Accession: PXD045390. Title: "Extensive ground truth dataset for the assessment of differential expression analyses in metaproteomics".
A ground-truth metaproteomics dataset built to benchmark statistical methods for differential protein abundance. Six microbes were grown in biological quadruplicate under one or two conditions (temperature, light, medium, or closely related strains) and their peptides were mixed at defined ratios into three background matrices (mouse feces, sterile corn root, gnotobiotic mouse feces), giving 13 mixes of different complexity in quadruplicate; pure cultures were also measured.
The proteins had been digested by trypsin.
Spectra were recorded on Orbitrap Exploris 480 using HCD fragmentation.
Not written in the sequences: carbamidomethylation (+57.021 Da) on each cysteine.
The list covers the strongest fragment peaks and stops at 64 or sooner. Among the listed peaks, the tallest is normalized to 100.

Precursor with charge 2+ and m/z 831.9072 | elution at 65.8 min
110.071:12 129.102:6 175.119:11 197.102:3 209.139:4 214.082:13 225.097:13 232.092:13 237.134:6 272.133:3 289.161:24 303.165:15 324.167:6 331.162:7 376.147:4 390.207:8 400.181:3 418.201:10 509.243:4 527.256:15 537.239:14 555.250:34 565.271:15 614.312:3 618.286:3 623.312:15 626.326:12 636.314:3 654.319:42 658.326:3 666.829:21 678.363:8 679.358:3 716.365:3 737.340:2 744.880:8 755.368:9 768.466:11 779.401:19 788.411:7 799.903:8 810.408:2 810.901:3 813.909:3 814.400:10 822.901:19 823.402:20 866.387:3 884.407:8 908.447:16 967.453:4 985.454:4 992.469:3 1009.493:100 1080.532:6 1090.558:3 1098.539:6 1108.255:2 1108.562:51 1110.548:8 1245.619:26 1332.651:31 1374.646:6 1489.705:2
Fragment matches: 175.119 y1 | 289.161 y2 | 565.271 y4 | 678.363 y5 | 779.401 y6 | 908.447 y7 | 1009.493 y8 | 1108.562 y9 | 1332.651 y11 | 666.829 y11 2+ | 716.365 y12 2+ | 744.880 y13 2+ | 232.092 b3 | 331.162 b4 | 555.250 b6 | 654.319 b7 | 755.368 b8 | 884.407 b9 | 985.454 b10 | 1098.539 b11 | 1245.619 b12 | 623.312 b12 2+ | 1374.646 b13 | 272.133 y2-NH3 | 992.469 y8-NH3 | 1090.558 y9-H2O | 214.082 b3-H2O | 400.181 b5-H2O | 537.239 b6-H2O | 636.314 b7-H2O | 967.453 b10-H2O | 1080.532 b11-H2O | 303.165 a4 | 527.256 a6 | 626.326 a7 | 822.901 precursor-H2O 2+ | 823.402 precursor-NH3 2+ | 197.102 int. SH-CO | 209.139 int. HV-CO | 225.097 int. SH | 237.134 int. HV | 324.167 int. VSH | 110.071 imm. H
Top hit: SSGVSHVTETIFENR
Reliability: 0.99
Alternative assignments: -
Chemical formula: C70H111N21O26 | Monoisotopic mass: 1661.8009 Da | Backbone bonds with an ion: 12 of 14 | Neutral mass: 1661.800 Da | Residues whose order the peaks leave open: S5-H6